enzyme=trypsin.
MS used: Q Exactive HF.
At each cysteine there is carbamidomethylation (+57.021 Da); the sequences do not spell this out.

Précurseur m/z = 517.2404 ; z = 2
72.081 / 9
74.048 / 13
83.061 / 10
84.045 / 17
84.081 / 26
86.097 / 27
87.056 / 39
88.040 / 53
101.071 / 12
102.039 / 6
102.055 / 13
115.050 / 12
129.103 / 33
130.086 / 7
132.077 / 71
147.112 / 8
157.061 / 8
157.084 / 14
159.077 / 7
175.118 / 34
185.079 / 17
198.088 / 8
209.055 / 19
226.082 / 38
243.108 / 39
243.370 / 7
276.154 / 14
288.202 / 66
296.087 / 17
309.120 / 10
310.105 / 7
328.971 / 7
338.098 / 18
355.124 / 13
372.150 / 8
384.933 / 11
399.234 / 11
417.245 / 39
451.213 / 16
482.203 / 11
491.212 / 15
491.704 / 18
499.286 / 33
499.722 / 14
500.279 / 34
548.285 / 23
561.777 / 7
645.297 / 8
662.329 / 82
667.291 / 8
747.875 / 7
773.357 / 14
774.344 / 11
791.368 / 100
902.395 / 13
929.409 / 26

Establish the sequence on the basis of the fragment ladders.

The precursor's neutral mass is 1032.466 Da, given m/z 517.2404 and charge 2+.

From a start of water plus a proton (19.018), the y ions read from the C-terminal end:
y1 175.118: +156.100 = R
y2 288.202: +113.084 = L/I
y3 417.245: +129.043 = E
y4 548.285: +131.040 = M
y5 662.329: +114.044 = N
y6 791.368: +129.039 = E
Subtract the last y ion from the whole peptide (MH+): 242.11 = maybe N + Q; order not shown

b series from the N-terminal end, starting value H+ (1.007):
b2 243.108: +242.101 = maybe N + Q; order not shown
b3 372.150: +129.042 = E

The steps fix <242.101>ENMELR, where a mass stands for residues that they leave open. L stands for leucine or isoleucine, which have the same mass.

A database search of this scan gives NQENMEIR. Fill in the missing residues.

242.101 Da is NQ, whose residues add up to 242.102.
Whole peptide: calculated 1032.466 Da, measured 1032.466.

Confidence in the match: 99%
Fragment annotation:
175.12  y1
288.20  y2
417.25  y3
548.29  y4
662.33  y5
791.37  y6
243.11  b2
372.15  b3
399.23  y3-H2O
645.30  y5-NH3
773.36  y6-H2O
774.34  y6-NH3
902.40  y7-NH3
451.21  y7-H2O++
226.08  b2-NH3
355.12  b3-NH3
87.06  a1
84.05  imm(E-H2O)
86.10  imm(L/I)
101.07  imm(Q)
102.06  imm(E)